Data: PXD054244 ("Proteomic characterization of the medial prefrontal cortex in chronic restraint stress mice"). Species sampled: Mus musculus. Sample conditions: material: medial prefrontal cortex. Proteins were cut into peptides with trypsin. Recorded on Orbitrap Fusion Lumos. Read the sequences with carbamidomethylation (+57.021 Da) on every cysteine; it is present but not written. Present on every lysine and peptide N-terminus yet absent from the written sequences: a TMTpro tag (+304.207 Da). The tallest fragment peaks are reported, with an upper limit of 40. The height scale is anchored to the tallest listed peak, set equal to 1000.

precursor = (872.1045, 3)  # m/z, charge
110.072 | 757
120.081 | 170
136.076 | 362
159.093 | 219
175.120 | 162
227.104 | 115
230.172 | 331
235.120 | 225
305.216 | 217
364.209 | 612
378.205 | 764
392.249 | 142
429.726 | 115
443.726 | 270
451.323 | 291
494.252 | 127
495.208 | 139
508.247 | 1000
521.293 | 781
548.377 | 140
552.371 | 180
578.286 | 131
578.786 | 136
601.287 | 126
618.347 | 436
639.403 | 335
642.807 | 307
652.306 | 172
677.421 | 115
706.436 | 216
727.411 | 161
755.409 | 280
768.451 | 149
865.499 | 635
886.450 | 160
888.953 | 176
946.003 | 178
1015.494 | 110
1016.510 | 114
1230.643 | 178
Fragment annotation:
508.25: b6(2+)
521.29: b2
378.21: b4(2+)
110.07: Imm-H
865.50: y5
618.35: b3
639.40: y3
642.81: b8-18(2+)
451.32: y1
755.41: b4
443.73: b5(2+)
235.12: int PH
159.09: Imm-W
305.22: whole tag
552.37: y2
120.08: Imm-F
727.41: a4
886.45: b5
768.45: y4
392.25: b1
495.21: int EPHM
601.29: b7(2+)
227.10: int EP
1015.49: b6
ID: SEPHMEWTWGGFPESTK (very strong, 99%)
Modified residues: only the fixed ones; Elemental formula: C107[13C]14H174N24[15N]4O34S; Monoisotopic mass: 2613.2819 Da; Explained intensity: 71%; Protein: Phosphatidate phosphatase LPIN2 (Lpin2, Q99PI5); Residues: 258-274; Organism: Mus musculus; Precursor neutral mass: 2613.292 Da